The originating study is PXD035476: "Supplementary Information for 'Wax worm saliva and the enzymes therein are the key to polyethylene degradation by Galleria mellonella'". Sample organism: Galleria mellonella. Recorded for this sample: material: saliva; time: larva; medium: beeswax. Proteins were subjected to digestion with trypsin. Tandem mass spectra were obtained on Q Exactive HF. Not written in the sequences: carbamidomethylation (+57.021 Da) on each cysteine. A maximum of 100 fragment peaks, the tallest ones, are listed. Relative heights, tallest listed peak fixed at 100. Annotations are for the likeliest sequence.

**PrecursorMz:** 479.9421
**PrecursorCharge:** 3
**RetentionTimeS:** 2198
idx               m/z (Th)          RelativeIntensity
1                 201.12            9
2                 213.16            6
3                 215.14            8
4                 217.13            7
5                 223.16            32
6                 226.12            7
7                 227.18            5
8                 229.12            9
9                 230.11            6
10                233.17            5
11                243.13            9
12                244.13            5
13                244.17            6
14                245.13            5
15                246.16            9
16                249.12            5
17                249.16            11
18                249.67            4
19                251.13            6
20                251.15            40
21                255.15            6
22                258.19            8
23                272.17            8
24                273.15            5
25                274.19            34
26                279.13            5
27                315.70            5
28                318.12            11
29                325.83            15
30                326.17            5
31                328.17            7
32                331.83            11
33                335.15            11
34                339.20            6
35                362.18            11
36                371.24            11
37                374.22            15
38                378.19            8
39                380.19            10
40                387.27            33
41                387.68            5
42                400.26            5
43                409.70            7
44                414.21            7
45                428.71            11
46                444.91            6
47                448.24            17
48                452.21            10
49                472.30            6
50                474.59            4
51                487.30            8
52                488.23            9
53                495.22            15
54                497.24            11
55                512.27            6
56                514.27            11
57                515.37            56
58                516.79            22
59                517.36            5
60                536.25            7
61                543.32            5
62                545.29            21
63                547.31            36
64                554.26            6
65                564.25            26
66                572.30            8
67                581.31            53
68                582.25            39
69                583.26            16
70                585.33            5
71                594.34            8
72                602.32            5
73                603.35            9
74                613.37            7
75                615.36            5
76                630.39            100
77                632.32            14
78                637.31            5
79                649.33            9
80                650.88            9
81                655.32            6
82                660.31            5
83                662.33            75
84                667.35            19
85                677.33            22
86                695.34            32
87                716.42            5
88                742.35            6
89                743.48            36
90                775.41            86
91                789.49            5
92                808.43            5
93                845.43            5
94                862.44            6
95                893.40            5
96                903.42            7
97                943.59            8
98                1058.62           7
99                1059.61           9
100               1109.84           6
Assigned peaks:
m/z 201.12: internal SL
m/z 213.16: internal LV
m/z 215.14: internal LE-CO
m/z 223.16: a2
m/z 227.18: internal LI
m/z 229.12: internal ID
m/z 243.13: internal LE
m/z 244.13: internal DK
m/z 249.67: y4-NH3++
m/z 251.15: b2
m/z 258.19: y4++
m/z 274.19: y2
m/z 315.70: y5++
m/z 362.18: b3-H2O
m/z 380.19: b3
m/z 387.27: y3
m/z 472.30: y8++
m/z 495.22: b4
m/z 515.37: y4
m/z 554.26: a5
m/z 564.25: b5-H2O
m/z 582.25: b5
m/z 585.33: y10-H2O++
m/z 594.34: y10++
m/z 613.37: y5-NH3
m/z 630.39: y5
m/z 650.88: y11++
m/z 667.35: a6
m/z 677.33: b6-H2O
m/z 695.34: b6
m/z 743.48: y6
m/z 808.43: b7
m/z 943.59: y8
m/z 1058.62: y9
Putative peptide: HLEDSLIDKLVR (0.99)
Theoretical neutral mass: 1436.7987 Da
Precursor error: +4.0 ppm
Bonds covered: 10 of 11
Source protein: Apolipophorin isoform X1 (LOC113521068, A0A6J1X726)
Protein positions: 477-488
Precursor neutral mass: 1436.804 Da
Order not shown by the fragments: V11-R12